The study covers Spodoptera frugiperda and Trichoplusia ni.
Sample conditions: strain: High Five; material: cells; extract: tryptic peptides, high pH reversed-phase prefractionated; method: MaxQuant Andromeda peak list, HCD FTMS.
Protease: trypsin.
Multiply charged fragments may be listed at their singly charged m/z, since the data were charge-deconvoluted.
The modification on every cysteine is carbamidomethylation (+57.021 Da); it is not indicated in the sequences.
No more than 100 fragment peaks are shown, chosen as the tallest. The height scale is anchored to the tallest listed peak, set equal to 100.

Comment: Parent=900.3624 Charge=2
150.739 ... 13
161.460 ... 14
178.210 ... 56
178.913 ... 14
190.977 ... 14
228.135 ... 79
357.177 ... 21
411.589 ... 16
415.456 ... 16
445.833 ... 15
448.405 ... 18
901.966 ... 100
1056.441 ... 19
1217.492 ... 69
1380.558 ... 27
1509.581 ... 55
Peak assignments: 228.14 (b2 +VQ) | 357.18 (b3 +E)
Top hit: VQEYCYENM(ox)NFMR (0.30); else VQEYCYENMNFM(ox)R (0.25); else other (0.45)
Observed mass: 1798.710 Da